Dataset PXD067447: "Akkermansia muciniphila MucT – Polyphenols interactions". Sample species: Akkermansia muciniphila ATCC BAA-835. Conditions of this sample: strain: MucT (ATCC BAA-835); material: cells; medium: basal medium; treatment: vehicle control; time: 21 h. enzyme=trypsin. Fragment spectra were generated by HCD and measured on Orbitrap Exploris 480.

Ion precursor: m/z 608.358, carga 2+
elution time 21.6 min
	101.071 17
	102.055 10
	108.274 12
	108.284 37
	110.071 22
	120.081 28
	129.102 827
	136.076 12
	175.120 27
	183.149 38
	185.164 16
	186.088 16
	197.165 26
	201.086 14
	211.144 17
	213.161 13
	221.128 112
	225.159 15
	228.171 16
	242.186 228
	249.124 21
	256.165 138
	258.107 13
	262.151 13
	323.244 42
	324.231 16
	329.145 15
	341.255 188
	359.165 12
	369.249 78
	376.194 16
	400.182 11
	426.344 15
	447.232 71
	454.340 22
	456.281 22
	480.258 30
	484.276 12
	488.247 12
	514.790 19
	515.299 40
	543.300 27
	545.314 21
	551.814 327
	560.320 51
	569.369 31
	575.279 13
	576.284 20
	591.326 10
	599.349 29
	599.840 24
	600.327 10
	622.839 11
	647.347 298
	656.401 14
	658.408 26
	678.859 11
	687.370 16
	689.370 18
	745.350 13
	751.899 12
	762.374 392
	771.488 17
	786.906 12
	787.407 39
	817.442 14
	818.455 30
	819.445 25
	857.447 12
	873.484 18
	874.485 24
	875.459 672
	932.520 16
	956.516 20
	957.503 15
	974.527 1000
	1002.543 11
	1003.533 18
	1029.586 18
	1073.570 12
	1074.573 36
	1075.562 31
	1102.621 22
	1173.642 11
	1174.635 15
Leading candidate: IKVLDSLANSR
Confidence: confident
Mods: none
Chemical formula: C52H94N16O17
Explained intensity: 64%
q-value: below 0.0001
Organism: Akkermansia muciniphila
Neutral mass: 1214.701 Da
Assigned peaks:
mz,ion
175.120,y1
185.164,int(VL-CO)
186.088,int(AN)
213.161,int(VL)
225.159,b2-NH3
228.171,int(KV)
242.186,b2
262.151,y2
323.244,b3-H2O
324.231,b3-NH3
341.255,b3
359.165,y3-NH3
376.194,y3
426.344,a4
447.232,y4
454.340,b4
456.281,int(KVLD)
543.300,y10-NH3²⁺
551.814,y10²⁺
560.320,y5
569.369,b5
599.349,prec-H2O²⁺
599.840,prec-NH3²⁺
647.347,y6
656.401,b6
745.350,y7-NH3
762.374,y7
857.447,y8-H2O
875.459,y8
956.516,y9-H2O
957.503,y9-NH3
974.527,y9
1102.621,y10